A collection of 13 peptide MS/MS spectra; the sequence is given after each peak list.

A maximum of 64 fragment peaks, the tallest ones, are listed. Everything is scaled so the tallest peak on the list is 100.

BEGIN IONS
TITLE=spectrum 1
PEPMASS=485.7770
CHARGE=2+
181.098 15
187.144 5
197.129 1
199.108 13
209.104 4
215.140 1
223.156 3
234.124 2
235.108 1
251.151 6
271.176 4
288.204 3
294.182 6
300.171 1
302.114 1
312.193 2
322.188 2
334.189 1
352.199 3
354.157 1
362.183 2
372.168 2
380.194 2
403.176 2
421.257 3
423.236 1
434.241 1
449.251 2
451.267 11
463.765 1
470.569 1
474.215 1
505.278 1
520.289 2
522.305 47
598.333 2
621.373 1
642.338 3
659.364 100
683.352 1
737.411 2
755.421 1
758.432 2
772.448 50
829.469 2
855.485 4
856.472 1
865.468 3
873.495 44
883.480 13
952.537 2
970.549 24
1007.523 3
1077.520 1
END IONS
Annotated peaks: 288.204 y2 +LR, 451.267 y3 +Y, 522.305 y4 +A, 659.364 y5 +H, 772.448 y6 +L, 873.495 y7 +T, 199.108 b2 +PT, 312.193 b3 +L, 449.251 b4 +H, 520.289 b5 +A, 683.352 b6 +Y, 271.176 y2-NH3, 434.241 y3-NH3, 505.278 y4-NH3, 642.338 y5-NH3, 755.421 y6-NH3, 855.485 y7-H2O, 856.472 y7-NH3, 181.098 b2-H2O, 294.182 b3-H2O, 421.257 a4, 970.549 prec, 187.144 internal TL-CO, 197.129 internal TL-H2O, 209.104 internal HA, 215.140 internal TL, 223.156 internal LH-CO, 235.108 internal AY, 251.151 internal LH, 322.188 internal LHA, 334.189 internal TLH-H2O, 352.199 internal TLH, 372.168 internal HAY, 423.236 internal TLHA
Possible identities:
  PTLHAYLR (secure, 99%)
Calculated mass: 969.5396 Da; Protein's organism: Saccharomyces cerevisiae

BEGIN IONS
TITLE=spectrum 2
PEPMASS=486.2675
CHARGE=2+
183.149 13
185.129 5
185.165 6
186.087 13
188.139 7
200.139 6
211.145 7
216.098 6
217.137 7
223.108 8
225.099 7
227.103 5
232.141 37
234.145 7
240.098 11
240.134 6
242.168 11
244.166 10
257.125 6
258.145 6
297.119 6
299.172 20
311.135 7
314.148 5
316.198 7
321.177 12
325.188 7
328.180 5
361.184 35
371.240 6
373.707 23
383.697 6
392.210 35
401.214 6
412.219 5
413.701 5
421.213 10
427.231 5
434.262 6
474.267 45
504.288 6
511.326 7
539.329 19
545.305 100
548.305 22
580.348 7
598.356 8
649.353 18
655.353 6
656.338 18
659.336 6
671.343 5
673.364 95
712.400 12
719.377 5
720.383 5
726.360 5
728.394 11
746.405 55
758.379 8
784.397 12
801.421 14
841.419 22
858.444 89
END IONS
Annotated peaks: 232.141 y2 +GR, 361.184 y3 +E, 474.267 y4 +L, 545.305 y5 +A, 673.364 y6 +Q, 801.421 y7 +Q, 401.214 y7++, 858.444 y8 +G, 299.172 b3 +LGQ, 427.231 b4 +Q, 655.353 y6-H2O, 656.338 y6-NH3, 328.180 y6-H2O++, 784.397 y7-NH3, 392.210 y7-H2O++, 841.419 y8-NH3, 421.213 y8-NH3++, 185.129 internal AL, 186.087 internal GQ, 257.125 internal QQ, 314.148 internal GQQ
Possible identities:
  LGQQALEGR (secure, 99%)
Calculated mass: 970.5196 Da; Protein's organism: Saccharomyces cerevisiae

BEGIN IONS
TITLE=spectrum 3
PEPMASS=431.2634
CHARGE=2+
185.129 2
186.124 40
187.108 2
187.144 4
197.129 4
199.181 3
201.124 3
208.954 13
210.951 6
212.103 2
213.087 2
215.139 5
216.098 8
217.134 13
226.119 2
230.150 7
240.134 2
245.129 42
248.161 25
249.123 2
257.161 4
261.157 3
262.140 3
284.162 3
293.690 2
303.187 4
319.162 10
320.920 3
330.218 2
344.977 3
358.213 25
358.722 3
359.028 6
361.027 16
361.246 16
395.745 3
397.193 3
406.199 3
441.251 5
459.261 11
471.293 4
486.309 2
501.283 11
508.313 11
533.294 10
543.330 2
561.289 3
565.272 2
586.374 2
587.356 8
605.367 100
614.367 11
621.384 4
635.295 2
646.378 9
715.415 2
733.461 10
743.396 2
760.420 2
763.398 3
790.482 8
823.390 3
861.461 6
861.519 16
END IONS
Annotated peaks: 248.161 y2 +TK, 361.246 y3 +I, 508.313 y4 +F, 605.367 y5 +P, 303.187 y5++, 733.461 y6 +K, 790.482 y7 +G, 395.745 y7++, 257.161 b3 +AGK, 501.283 b5 +PF, 614.367 b6 +I, 715.415 b7 +T, 358.213 b7++, 230.150 y2-H2O, 587.356 y5-H2O, 358.722 y6-NH3++, 240.134 b3-NH3, 586.374 a6, 861.519 prec, 186.124 internal GK, 187.144 internal IT-CO, 197.129 internal IT-H2O, 215.139 internal IT, 217.134 internal PF-CO, 245.129 internal PF, 261.157 internal FI, 459.261 internal PFIT, 486.309 internal KPFI
Possible identities:
  AGKPFITK (secure, 99%)
Calculated mass: 860.5120 Da; Protein's organism: Saccharomyces cerevisiae

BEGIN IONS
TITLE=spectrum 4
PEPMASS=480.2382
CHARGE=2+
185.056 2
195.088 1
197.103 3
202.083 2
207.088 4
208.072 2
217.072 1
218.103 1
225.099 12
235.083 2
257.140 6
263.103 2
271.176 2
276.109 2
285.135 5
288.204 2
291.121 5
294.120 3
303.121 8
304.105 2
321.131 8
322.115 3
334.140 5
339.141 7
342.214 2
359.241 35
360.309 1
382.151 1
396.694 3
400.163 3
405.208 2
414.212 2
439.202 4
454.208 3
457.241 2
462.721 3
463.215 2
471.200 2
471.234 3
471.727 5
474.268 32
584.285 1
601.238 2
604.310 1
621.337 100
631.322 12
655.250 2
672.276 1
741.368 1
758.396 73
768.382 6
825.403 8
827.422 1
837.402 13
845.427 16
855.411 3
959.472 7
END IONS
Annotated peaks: 288.204 y2 +LR, 359.241 y3 +A, 474.268 y4 +D, 621.337 y5 +F, 758.396 y6 +H, 845.427 y7 +S, 202.083 b2 +NS, 339.141 b3 +H, 601.238 b5 +FD, 672.276 b6 +A, 271.176 y2-NH3, 342.214 y3-NH3, 457.241 y4-NH3, 604.310 y5-NH3, 741.368 y6-NH3, 827.422 y7-H2O, 414.212 y7-H2O++, 185.056 b2-NH3, 321.131 b3-H2O, 322.115 b3-NH3, 655.250 b6-NH3, 471.234 prec-H2O++, 471.727 prec-NH3++, 959.472 prec, 197.103 internal SH-CO, 207.088 internal SH-H2O, 225.099 internal SH, 257.140 internal HF-CO, 263.103 internal FD, 285.135 internal HF, 334.140 internal FDA, 400.163 internal HFD, 471.200 internal HFDA
Possible identities:
  NSHFDALR (secure, 99%)
Calculated mass: 958.4621 Da; Protein's organism: Saccharomyces cerevisiae

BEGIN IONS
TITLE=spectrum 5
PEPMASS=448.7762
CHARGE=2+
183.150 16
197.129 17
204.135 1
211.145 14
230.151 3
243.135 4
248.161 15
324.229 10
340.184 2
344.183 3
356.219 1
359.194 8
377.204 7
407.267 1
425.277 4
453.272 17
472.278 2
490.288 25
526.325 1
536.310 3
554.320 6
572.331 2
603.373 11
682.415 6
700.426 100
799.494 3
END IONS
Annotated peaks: 248.161 y2 +TK, 377.204 y3 +E, 490.288 y4 +L, 603.373 y5 +I, 700.426 y6 +P, 799.494 y7 +V, 197.129 b2 +PV, 407.267 b4 +PI, 230.151 y2-H2O, 359.194 y3-H2O, 472.278 y4-H2O, 682.415 y6-H2O, 183.150 internal PI-CO, 211.145 internal PI, 243.135 internal LE, 324.229 internal PIL, 344.183 internal LET, 356.219 internal ILE, 453.272 internal PILE, 554.320 internal PILET
Possible identities:
  PVPILETK (secure, 99%)
Calculated mass: 895.5379 Da; Protein's organism: Saccharomyces cerevisiae

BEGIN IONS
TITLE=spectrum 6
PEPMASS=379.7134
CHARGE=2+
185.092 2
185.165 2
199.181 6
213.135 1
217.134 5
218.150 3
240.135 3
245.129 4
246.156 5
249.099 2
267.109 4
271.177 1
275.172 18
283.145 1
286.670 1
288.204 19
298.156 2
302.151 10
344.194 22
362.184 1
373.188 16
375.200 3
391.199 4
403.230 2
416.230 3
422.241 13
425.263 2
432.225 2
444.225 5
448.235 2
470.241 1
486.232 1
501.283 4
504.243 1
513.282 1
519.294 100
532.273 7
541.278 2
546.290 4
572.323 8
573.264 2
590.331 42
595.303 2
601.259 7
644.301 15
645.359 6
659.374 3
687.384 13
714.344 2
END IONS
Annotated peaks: 218.150 y2 +AK, 275.172 y3 +G, 422.241 y4 +F, 519.294 y5 +P, 590.331 y6 +A, 687.384 y7 +P, 344.194 y7++, 240.135 b3 +APA, 541.278 b6 +PFG, 513.282 a6, 217.134 internal PF-CO, 245.129 internal PF, 302.151 internal PFG, 373.188 internal APFG, 470.241 internal PAPFG
Possible identities:
  APAPFGAK (secure, 99%)
Calculated mass: 757.4123 Da

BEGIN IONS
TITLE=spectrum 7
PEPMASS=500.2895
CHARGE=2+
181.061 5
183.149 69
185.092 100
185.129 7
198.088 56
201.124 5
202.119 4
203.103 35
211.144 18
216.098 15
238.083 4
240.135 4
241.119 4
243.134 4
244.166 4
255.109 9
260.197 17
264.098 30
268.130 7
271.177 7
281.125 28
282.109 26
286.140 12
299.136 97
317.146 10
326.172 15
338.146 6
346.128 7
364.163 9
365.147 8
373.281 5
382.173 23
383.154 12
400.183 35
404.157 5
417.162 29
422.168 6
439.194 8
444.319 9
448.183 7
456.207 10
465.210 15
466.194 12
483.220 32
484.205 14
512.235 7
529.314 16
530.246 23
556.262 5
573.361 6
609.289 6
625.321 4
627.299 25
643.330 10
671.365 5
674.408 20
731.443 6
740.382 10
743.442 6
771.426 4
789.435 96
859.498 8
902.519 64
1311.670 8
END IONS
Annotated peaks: 260.197 y2 +IK, 373.281 y3 +I, 444.319 y4 +A, 573.361 y5 +E, 674.408 y6 +T, 789.435 y7 +D, 902.519 y8 +L, 211.144 b2 +PL, 326.172 b3 +D, 556.262 b5 +TE, 627.299 b6 +A, 740.382 b7 +I, 771.426 y7-H2O, 609.289 b6-H2O, 183.149 a2, 346.128 internal DTE, 417.162 internal DTEA
Possible identities:
  PLDTEAIIK (secure, 99%)
Calculated mass: 998.5648 Da; Protein's organism: Saccharomyces cerevisiae

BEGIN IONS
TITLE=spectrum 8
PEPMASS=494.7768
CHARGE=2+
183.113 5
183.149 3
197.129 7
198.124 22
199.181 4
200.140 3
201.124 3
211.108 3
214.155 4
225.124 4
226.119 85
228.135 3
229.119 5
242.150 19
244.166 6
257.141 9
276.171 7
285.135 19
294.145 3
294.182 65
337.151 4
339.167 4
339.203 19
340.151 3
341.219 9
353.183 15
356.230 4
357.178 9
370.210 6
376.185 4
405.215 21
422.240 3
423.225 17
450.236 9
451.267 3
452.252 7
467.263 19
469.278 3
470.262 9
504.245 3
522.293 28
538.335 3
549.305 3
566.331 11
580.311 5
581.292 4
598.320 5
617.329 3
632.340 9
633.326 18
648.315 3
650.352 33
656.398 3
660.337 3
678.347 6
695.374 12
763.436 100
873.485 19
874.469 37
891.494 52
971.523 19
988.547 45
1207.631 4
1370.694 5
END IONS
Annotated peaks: 294.182 y2 +FK, 423.225 y3 +E, 522.293 y4 +V, 650.352 y5 +Q, 763.436 y6 +I, 891.494 y7 +Q, 226.119 b2 +PQ, 339.203 b3 +I, 467.263 b4 +Q, 566.331 b5 +V, 695.374 b6 +E, 276.171 y2-H2O, 405.215 y3-H2O, 632.340 y5-H2O, 633.326 y5-NH3, 873.485 y7-H2O, 874.469 y7-NH3, 450.236 b4-NH3, 549.305 b5-NH3, 678.347 b6-NH3, 198.124 a2, 538.335 a5, 988.547 prec, 200.140 internal QV-CO, 201.124 internal VE-CO, 211.108 internal VE-H2O, 214.155 internal QI-CO, 228.135 internal QV, 229.119 internal VE, 242.150 internal QI, 339.167 internal QVE-H2O, 341.219 internal IQV, 357.178 internal QVE, 370.210 internal QIQ, 376.185 internal VEF, 469.278 internal QIQV, 470.262 internal IQVE, 504.245 internal QVEF
Possible identities:
  PQIQVEFK (secure, 99%)
Calculated mass: 987.5389 Da

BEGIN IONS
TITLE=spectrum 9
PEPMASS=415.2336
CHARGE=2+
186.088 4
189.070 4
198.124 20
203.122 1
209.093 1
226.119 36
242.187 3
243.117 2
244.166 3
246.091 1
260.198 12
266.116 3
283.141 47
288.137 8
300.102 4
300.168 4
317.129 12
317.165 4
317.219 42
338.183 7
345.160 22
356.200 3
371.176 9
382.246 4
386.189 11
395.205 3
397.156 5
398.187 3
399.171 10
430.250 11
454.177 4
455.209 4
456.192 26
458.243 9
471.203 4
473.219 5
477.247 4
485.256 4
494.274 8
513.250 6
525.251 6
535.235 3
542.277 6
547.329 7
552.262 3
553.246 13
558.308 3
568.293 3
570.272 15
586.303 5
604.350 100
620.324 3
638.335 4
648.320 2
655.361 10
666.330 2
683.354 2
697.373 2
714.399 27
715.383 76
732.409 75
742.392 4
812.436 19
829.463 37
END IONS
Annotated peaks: 260.198 y2 +IK, 317.219 y3 +G, 547.329 y5 +MV, 604.350 y6 +G, 732.409 y7 +Q, 226.119 b2 +PQ, 283.141 b3 +G, 513.250 b5 +MV, 570.272 b6 +G, 683.354 b7 +I, 242.187 y2-H2O, 715.383 y7-NH3, 209.093 b2-NH3, 266.116 b3-NH3, 397.156 b4-NH3, 552.262 b6-H2O, 553.246 b6-NH3, 666.330 b7-NH3, 198.124 a2, 485.256 a5, 542.277 a6, 655.361 a7, 829.463 prec, 186.088 internal QG, 189.070 internal GM, 288.137 internal GMV, 317.129 internal QGM, 345.160 internal GMVG
Possible identities:
  PQGMVGIK (secure, 99%)
Calculated mass: 828.4528 Da; Protein's organism: Saccharomyces cerevisiae

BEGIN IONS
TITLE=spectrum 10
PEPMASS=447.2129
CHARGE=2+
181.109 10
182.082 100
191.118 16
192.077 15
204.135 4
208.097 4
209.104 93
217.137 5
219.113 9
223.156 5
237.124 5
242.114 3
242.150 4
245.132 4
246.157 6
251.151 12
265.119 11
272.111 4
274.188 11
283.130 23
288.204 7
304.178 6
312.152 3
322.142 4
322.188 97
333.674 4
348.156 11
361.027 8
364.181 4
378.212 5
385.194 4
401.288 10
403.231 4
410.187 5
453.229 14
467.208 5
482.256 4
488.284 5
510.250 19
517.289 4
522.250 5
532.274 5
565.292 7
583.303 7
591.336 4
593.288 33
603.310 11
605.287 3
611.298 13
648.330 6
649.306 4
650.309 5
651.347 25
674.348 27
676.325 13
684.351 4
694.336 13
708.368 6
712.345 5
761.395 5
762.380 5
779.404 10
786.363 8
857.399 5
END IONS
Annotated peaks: 182.082 y1 +Y, 283.130 y2 +T, 209.104 b2 +AH, 322.188 b3 +L, 453.229 b4 +M, 510.250 b5 +G, 611.298 b6 +T, 712.345 b7 +T, 265.119 y2-H2O, 304.178 b3-H2O, 593.288 b6-H2O, 694.336 b7-H2O, 181.109 a2, 482.256 a5, 583.303 a6, 684.351 a7, 217.137 internal LM-CO, 223.156 internal HL-CO, 245.132 internal LM, 251.151 internal HL
Possible identities:
  AHLMGTTY (secure, 99%)
Calculated mass: 892.4113 Da; Protein's organism: Saccharomyces cerevisiae

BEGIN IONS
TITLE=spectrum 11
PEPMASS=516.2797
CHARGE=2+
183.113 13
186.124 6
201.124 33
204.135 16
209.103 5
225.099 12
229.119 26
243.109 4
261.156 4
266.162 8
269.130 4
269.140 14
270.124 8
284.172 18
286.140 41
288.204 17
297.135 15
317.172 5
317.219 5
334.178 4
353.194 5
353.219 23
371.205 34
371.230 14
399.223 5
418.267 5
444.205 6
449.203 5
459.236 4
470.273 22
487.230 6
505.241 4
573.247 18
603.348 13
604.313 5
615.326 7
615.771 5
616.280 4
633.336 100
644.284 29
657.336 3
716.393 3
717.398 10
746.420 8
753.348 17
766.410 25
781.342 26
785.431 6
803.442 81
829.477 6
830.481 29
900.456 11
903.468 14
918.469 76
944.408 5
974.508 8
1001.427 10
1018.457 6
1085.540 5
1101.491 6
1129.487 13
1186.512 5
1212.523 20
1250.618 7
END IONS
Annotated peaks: 284.172 y2 +HK, 371.205 y3 +S, 470.273 y4 +V, 633.336 y5 +Y, 317.172 y5++, 746.420 y6 +I, 803.442 y7 +G, 918.469 y8 +D, 229.119 b2 +LD, 286.140 b3 +G, 399.223 b4 +I, 266.162 y2-H2O, 353.194 y3-H2O, 615.326 y5-H2O, 785.431 y7-H2O, 900.456 y8-H2O, 201.124 a2, 371.230 a4, 225.099 internal SH, 334.178 internal GIY, 449.203 internal DGIY, 487.230 internal YVSH
Possible identities:
  LDGIYVSHK (secure, 99%)
Calculated mass: 1030.5447 Da

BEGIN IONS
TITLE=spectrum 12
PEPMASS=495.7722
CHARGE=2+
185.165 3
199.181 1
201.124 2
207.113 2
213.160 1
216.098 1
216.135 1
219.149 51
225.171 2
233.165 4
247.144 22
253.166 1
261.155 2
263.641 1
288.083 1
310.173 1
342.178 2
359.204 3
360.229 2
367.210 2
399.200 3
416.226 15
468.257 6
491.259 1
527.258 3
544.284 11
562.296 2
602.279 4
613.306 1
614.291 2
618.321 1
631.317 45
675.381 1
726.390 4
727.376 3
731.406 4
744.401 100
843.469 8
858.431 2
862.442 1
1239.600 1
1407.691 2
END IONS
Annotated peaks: 359.204 y3 +PSR, 416.226 y4 +G, 544.284 y5 +Q, 631.317 y6 +S, 744.401 y7 +L, 843.469 y8 +V, 247.144 b2 +FV, 360.229 b3 +L, 342.178 y3-NH3, 399.200 y4-NH3, 527.258 y5-NH3, 263.641 y5-H2O++, 613.306 y6-H2O, 614.291 y6-NH3, 726.390 y7-H2O, 727.376 y7-NH3, 219.149 a2, 185.165 internal VL-CO, 201.124 internal LS, 213.160 internal VL, 216.098 internal SQ
Possible identities:
  FVLSQGPSR (secure, 99%)
Calculated mass: 989.5294 Da; Protein's organism: Saccharomyces cerevisiae

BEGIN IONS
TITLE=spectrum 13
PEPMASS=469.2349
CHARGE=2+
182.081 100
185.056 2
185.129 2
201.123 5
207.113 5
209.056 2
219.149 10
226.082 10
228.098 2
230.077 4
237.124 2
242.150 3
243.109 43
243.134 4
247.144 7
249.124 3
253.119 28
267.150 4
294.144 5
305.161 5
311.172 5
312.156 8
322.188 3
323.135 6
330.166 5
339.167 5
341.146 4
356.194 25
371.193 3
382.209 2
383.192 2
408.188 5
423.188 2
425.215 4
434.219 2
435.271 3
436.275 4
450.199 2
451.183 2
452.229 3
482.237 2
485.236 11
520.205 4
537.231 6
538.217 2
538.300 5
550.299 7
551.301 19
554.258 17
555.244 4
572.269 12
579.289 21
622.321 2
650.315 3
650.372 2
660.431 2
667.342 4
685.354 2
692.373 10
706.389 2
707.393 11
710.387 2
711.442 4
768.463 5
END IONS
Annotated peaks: 182.081 y1 +Y, 253.119 y2 +A, 243.109 b2 +NQ, 356.194 b3 +L, 485.236 b4 +E, 572.269 b5 +S, 685.354 b6 +I, 226.082 b2-NH3, 339.167 b3-NH3, 554.258 b5-H2O, 555.244 b5-NH3, 667.342 b6-H2O, 185.129 internal IA, 201.123 internal SI, 242.150 internal QL, 243.134 internal LE, 312.156 internal LES-H2O, 330.166 internal LES, 371.193 internal QLE
Possible identities:
  NQLESIAY (secure, 99%)
Calculated mass: 936.4553 Da

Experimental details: The biological source of the sample is Saccharomyces cerevisiae. Strep-Tactin affinity pull-down eluates reduced (TCEP), alkylated (IAA), S-trap tryptic digestion, OASIS desalting; nano-LC C18 (50 cm) 90 min gradient, data-dependent HCD on Orbitrap Fusion Lumos. Cleaved with trypsin. The instrument used was Orbitrap Fusion Lumos. Fragment m/z values are singly charged equivalents where a charge could be assigned, and as recorded otherwise.